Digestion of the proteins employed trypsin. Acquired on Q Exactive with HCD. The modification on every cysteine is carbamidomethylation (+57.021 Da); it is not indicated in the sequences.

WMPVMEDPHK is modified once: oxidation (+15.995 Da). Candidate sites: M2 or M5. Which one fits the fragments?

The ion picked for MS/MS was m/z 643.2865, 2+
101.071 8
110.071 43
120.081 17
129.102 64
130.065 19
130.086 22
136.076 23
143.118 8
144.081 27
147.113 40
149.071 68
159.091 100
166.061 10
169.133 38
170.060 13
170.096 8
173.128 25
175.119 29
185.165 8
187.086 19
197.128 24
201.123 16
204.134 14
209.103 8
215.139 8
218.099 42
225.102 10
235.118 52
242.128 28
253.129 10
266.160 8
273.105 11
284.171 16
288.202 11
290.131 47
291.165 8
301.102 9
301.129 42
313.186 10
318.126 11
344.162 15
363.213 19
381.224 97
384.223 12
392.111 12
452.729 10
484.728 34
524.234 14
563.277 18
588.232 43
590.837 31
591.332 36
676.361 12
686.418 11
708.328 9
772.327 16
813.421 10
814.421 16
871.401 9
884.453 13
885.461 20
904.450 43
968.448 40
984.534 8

The modification must be on M5, not on M2, to fit b2 at 318.126, y8^2 at 484.728 and y8 at 968.448. The modification is located at M5, i.e. WMPVM(ox)EDPHK.

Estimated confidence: 99%
Peaks accounted for: [(147.113, "y1"), (284.171, "y2"), (381.224, "y3"), (772.327, "y6"), (871.401, "y7"), (968.448, "y8"), (484.728, "y8^2"), (318.126, "b2"), (129.102, "y1-H2O"), (130.086, "y1-NH3"), (266.160, "y2-H2O"), (363.213, "y3-H2O"), (708.328, "y6-CH4SO"), (904.450, "y8-CH4SO"), (452.729, "y8-CH4SO^2"), (290.131, "a2"), (344.162, "internal-PVM(ox)"), (392.111, "internal-M(ox)ED"), (588.232, "internal-PVM(ox)ED"), (110.071, "immonium H"), (159.091, "immonium W")]